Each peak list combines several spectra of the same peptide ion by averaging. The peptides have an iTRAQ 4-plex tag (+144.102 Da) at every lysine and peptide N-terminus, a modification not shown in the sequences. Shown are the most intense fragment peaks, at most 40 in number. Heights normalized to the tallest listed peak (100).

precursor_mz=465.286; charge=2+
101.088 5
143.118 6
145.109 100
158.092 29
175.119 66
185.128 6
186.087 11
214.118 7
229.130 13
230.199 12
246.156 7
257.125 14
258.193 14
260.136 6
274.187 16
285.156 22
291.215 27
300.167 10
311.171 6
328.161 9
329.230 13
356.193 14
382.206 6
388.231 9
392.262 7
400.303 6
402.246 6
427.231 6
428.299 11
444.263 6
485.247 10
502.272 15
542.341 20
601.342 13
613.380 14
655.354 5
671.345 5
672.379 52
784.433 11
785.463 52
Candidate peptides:
1. IAVNAAAR: 99%
Elemental formula: C37[13C]3H72N13[15N]O11
Bonds covered: 7 of 7
Order taken from the database: none
Assigned peaks: 175.119 y1, 246.156 y2, 388.231 y4, 502.272 y5, 601.342 y6, 672.379 y7, 258.193 b1, 329.230 b2, 428.299 b3, 542.341 b4, 613.380 b5, 158.092 y1-NH3, 229.130 y2-NH3, 300.167 y3-NH3, 485.247 y5-NH3, 655.354 y7-NH3, 230.199 a1, 400.303 a3, 186.087 int. NA, 214.118 int. VN, 257.125 int. NAA, 285.156 int. AVN, 328.161 int. NAAA, 356.193 int. AVNA, 145.109 tag ion

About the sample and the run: Sampled organism(s): Arabidopsis thaliana. Fragmentation mode: HCD.